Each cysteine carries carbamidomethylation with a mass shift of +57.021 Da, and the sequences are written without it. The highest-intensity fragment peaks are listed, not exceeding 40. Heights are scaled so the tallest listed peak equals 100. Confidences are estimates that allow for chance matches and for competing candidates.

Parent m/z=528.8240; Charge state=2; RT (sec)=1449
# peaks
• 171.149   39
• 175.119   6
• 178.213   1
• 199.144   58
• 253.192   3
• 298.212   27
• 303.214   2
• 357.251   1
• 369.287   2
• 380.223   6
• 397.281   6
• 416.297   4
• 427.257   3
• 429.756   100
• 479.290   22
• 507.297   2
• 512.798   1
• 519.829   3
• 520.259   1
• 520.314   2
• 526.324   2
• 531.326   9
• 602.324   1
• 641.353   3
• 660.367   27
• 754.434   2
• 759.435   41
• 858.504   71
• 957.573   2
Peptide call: VVVVEDIKR [0.99]
Modified residues: none
Intensity explained: 97%
Neutral mass: 1055.633 Da
Order not fixed by the main ion series: none
Assignments:
- 171.149: a2
- 175.119: y1
- 199.144: b2
- 298.212: b3
- 303.214: y2
- 369.287: a4
- 380.223: y6++
- 397.281: b4
- 416.297: y3
- 427.257: int VVVE
- 429.756: y7++
- 479.290: y8++
- 520.314: parent-NH3++
- 526.324: b5
- 531.326: y4
- 641.353: b6
- 660.367: y5
- 754.434: b7
- 759.435: y6
- 858.504: y7
- 957.573: y8

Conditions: The sample: run type: standard. Fragmentation method: HCD. Material: synthetic peptides.